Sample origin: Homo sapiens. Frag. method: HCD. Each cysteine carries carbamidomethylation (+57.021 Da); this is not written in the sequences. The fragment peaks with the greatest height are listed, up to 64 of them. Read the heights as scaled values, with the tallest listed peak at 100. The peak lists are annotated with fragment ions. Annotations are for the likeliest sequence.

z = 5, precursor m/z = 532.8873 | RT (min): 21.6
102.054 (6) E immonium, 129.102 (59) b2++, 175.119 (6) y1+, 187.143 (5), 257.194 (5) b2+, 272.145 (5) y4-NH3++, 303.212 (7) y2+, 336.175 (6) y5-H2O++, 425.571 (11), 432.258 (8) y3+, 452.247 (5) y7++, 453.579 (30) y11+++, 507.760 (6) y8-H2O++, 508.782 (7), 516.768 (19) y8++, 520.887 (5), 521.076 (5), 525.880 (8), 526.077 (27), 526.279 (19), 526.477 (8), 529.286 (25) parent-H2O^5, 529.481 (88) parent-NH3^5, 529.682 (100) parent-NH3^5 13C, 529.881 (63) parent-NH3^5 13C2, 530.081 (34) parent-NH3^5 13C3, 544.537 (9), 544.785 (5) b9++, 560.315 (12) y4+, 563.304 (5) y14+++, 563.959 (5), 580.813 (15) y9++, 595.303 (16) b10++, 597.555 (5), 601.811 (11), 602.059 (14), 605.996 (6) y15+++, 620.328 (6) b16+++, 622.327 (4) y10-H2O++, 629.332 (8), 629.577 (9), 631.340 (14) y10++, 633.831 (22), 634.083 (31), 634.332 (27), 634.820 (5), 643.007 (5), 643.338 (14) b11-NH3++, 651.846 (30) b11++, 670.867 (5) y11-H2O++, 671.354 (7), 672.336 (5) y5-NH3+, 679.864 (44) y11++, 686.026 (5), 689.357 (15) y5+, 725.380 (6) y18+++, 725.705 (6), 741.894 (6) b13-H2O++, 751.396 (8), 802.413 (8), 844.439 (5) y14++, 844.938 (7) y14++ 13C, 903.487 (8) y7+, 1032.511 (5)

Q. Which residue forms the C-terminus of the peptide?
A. Arginine [R].

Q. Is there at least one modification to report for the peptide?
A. Yes. What should be reported: deamidation on N9.

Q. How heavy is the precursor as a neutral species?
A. The value is 2659.400 Da, the product of (m/z − 1.00728) and 5.

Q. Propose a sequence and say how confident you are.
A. KKTETQEKN[Deamidated]TLPTKETIEQEKR (prob. 90%); else KKTETQ[Deamidated]EKNTLPTKETIEQEKR (prob. 10%)

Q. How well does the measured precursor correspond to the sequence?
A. The calculated value is m/z 532.8878, and the resulting error is -1.0 ppm.